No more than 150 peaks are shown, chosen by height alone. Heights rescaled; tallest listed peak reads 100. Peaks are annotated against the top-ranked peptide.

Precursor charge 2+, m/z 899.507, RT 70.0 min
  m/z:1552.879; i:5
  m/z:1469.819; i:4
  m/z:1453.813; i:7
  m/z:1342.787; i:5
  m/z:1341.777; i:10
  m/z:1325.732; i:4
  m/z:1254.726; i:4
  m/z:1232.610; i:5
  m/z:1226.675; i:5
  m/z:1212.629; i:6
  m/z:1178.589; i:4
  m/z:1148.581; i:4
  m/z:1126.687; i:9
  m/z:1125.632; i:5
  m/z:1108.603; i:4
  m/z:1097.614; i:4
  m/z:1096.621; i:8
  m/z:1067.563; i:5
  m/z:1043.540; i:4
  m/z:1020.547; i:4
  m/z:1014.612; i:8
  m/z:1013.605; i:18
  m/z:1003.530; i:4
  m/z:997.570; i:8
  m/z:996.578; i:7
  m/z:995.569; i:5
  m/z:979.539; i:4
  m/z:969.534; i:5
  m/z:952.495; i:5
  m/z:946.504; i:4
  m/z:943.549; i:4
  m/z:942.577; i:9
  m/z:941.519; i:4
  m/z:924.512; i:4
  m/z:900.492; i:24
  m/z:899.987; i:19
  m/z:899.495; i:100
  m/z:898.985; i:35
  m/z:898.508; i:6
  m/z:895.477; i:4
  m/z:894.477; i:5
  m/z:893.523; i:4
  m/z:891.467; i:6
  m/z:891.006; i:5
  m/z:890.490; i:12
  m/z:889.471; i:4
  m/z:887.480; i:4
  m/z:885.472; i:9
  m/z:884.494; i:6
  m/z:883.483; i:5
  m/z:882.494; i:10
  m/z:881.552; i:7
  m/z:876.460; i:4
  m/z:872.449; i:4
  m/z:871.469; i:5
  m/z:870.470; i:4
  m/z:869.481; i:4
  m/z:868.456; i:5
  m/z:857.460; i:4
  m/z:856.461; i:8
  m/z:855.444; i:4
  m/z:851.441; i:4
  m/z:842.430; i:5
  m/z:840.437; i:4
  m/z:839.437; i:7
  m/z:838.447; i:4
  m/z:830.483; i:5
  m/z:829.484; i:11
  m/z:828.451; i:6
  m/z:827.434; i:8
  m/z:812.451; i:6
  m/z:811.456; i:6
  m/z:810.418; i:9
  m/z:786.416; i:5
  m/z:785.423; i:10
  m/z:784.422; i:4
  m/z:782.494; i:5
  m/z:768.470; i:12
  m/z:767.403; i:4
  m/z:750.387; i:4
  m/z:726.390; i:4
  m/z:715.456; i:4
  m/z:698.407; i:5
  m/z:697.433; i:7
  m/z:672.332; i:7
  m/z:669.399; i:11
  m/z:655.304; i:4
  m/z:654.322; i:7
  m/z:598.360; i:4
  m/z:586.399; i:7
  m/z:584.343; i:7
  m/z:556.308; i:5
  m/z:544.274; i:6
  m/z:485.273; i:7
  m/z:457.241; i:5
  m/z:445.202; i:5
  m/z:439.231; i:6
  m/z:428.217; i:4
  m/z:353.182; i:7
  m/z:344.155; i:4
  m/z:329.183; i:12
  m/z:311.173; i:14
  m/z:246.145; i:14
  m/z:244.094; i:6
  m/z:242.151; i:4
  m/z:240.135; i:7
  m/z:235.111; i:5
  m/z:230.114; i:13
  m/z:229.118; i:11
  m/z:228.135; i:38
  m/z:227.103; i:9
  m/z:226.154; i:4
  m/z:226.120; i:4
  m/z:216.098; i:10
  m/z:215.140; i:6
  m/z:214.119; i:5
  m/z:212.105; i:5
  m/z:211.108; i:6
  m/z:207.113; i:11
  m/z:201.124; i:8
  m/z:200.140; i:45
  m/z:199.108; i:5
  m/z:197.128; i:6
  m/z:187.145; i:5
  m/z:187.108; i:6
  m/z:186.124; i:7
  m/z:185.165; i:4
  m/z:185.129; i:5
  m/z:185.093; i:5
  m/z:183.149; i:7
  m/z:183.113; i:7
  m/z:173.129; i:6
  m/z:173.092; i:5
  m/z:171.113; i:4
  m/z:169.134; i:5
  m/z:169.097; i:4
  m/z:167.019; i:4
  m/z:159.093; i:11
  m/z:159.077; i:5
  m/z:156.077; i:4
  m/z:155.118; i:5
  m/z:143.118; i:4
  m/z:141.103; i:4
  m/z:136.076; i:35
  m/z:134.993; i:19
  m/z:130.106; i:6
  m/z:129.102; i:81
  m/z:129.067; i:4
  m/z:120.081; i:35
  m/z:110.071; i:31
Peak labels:
y2 246.145
y5 586.399
y7 829.484
y8 942.577
y9 1013.605
y10 1126.687
y11 1254.726
y12 1341.777
y13 1469.819
b2 228.135
b3 329.183
b4 457.241
b5 544.274
b6 672.332
b7 785.423
b8 856.461
b9 969.534
b11 1212.629
b13 1453.813
b14 1552.879
y2-NH3 229.118
y6-H2O 697.433
y6-NH3 698.407
y7-H2O 811.456
y7-NH3 812.451
y9-NH3 996.578
b2-NH3 211.108
b3-H2O 311.173
b4-H2O 439.231
b6-H2O 654.322
b6-NH3 655.304
b7-H2O 767.403
b8-H2O 838.447
b8-NH3 839.437
a2 200.140
p-H2O^2+ 890.490
p-NH3^2+ 891.006
internal QSQ 344.155
internal ALNE 428.217
internal LNEK 485.273
y7 13C 830.483
b8-NH3 13C 840.437
b8 13C 857.460
y9 13C 1014.612
y12 13C 1342.787
Call: NLTQSQIALNEKLVNL
ID confidence: near certain, 99%
Competing matches: n/a
Chemical formula: C78H136N22O26; Intensity explained: 30%; From protein: Eukaryotic translation initiation factor 3 subunit F (EIF3F, O00303); Location: 342-357; Residues whose order the peaks leave open: N1-L2, N10-E11, K12-L13, N15-L16

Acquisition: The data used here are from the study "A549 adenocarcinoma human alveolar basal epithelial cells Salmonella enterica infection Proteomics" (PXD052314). Species listed for the study: Escherichia coli and Homo sapiens. Sample details: strain: A549; material: cells. The workflow contained no protease digestion step. Note that the data were acquired on Orbitrap Exploris 480 with HCD fragmentation.